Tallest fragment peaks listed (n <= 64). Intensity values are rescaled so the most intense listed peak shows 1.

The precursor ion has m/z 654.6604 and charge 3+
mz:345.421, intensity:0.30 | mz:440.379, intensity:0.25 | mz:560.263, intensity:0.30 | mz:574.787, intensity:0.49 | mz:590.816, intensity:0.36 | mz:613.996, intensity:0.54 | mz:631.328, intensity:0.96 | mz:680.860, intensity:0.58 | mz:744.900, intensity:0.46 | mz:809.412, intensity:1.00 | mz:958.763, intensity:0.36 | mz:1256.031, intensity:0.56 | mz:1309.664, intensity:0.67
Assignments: 574.787 [y10++] | 631.328 [y11++ +L] | 680.860 [y12++ +V] | 744.900 [y13++ +Q] | 809.412 [y14++ +E]
Proposed sequence: ESQEQVLSLSASQREDR (90%)
PTMs: none
Calculated monoisotopic mass: 1960.9450 Da
Mass error: +7.3 ppm

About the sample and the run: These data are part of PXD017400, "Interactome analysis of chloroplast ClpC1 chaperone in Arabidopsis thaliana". Sample: Arabidopsis thaliana. Experimental condition: material: rosette leaf, StrepTactin affinity eluate. Peptides were produced with trypsin as the protease. The peptides were measured on Q Exactive.